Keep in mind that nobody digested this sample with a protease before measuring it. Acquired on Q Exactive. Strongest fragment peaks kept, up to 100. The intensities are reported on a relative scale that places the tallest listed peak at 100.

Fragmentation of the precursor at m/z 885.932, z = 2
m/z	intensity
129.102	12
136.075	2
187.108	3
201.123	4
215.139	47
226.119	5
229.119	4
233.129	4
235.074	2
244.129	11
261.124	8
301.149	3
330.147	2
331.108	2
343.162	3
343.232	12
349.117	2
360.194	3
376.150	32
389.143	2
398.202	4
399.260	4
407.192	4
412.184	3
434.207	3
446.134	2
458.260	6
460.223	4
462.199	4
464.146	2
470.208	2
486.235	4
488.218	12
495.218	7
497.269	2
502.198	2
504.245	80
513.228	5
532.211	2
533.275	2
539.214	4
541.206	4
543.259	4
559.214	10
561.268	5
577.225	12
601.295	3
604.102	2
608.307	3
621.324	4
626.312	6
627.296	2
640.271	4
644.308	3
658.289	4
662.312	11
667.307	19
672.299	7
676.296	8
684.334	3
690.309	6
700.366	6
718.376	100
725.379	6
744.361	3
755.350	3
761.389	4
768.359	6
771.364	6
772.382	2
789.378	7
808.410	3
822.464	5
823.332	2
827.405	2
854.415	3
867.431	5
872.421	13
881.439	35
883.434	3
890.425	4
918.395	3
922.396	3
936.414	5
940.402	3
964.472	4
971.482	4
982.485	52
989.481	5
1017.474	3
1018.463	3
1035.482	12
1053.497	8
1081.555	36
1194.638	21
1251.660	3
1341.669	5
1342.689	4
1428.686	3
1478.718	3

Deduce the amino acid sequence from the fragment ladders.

The precursor at m/z 885.932, charge 2+, has a neutral mass of 1769.849 Da.

From a start of water plus a proton (19.018), the y ions read from the C-terminal end:
y2 215.139: +196.121 = possibly P + V
y3 343.232: +128.093 = K
y4 458.260: +115.028 = D
y5 621.324: +163.064 = Y
y6 718.376: +97.052 = P
y7 881.439: +163.063 = Y
y8 982.485: +101.046 = T
y9 1081.555: +99.070 = V
y10 1194.638: +113.083 = L/I
y11 1341.669: +147.031 = M(+15.99)
y12 1428.686: +87.017 = S
Taking the last y ion from MH+ leaves 342.17 = possibly R + W

The b-ion series, read from the N-terminus, with a start of 1.007 (one proton):
b2 229.119: +228.112 = possibly D + L/I, or E + V, or M + P
b 343.162: +114.043 = a gap consistent with N, or G + G
b 577.225: +234.063 = possibly C + M, or M(+15.99) + S
b 690.309: +113.084 = L/I
b 789.378: +99.069 = V
b 890.425: +101.047 = T
b 1053.497: +163.072 = Y

That gives <gap 228.112><gap 114.043>SM(ox)LVTYPYDK<gap 196.121>; these steps do not settle the rest. Any L could be I.

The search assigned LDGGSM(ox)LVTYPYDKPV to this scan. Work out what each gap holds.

LD weighs 228.111, for the gap of 228.112.
GG weighs 114.043, for the gap of 114.043.
PV weighs 196.121, for the gap of 196.121.
Whole peptide: calculated 1769.855 Da, measured 1769.849.

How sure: 0.99
Interpreted peaks:
136.075 → imm(Y)
201.123 → a2
215.139 → y2
229.119 → b2
235.074 → internal-SM(ox)
244.129 → internal-DK
261.124 → internal-M(ox)L
343.162 → b4
343.232 → y3
349.117 → internal-GGSM(ox)
360.194 → internal-M(ox)LV
376.150 → internal-PYD
407.192 → internal-YDK
412.184 → b5-H2O
458.260 → y4
504.245 → internal-PYDK
513.228 → b6-CH4SO
539.214 → internal-YPYD
559.214 → b6-H2O
577.225 → b6
601.295 → internal-PYDKP
621.324 → y5
626.312 → b7-CH4SO
662.312 → a7
672.299 → b7-H2O
690.309 → b7
700.366 → y6-H2O
718.376 → y6
725.379 → b8-CH4SO
761.389 → a8
771.364 → b8-H2O
789.378 → b8
827.405 → b15^2+
872.421 → b9-H2O
881.439 → y7
890.425 → b9
964.472 → y8-H2O
982.485 → y8
1035.482 → b10-H2O
1053.497 → b10
1081.555 → y9
1194.638 → y10
1341.669 → y11
1428.686 → y12